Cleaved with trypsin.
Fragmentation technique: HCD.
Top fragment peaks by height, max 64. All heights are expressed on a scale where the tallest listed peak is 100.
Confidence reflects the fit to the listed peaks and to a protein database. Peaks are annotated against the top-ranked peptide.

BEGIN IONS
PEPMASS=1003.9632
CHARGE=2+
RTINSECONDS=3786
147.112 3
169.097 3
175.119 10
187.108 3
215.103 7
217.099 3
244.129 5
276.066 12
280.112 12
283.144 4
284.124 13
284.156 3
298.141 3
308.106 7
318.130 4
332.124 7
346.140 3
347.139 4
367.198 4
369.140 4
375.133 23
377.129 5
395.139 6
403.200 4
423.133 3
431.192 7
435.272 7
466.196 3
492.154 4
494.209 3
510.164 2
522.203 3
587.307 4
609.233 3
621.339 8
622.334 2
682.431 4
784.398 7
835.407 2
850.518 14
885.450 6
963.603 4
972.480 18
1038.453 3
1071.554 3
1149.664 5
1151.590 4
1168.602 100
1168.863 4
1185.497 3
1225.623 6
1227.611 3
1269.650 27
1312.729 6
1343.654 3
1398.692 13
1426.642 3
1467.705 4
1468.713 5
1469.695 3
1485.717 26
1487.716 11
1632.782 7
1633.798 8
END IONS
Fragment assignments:
- y1, 175.119
- y3, 435.272
- y5, 621.339
- y6, 784.398
- y7, 885.450
- y8, 972.480
- y9, 1071.554
- y10, 1168.602
- y11, 1269.650
- y12, 1398.692
- y13, 1485.717
- y14, 1632.782
- b2, 215.103
- b3, 375.133
- b4, 522.203
- b5, 609.233
- y13-H2O, 1467.705
- a2, 187.108
- a3, 347.139
- a4, 494.209
- internal DC[+57.0215], 276.066
- internal C[+57.0215]F-CO, 280.112
- internal C[+57.0215]F, 308.106
- internal SET, 318.130
- internal C[+57.0215]FS-H2O, 377.129
- internal C[+57.0215]FS, 395.139
- internal DC[+57.0215]F, 423.133
- internal DC[+57.0215]FS, 510.164
- y13-H2O 13C, 1468.713
- y14 13C, 1633.798
Hits: {"VDC[+57.0215]FSETPVSTYGEFLR": 0.99}
Molecular formula: C89H131N21O30S
Calculated mass: 2005.9091 Da
Precursor error: +1.3 ppm
Bond coverage: 13 of 16
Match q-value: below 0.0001
Observed mass: 2005.912 Da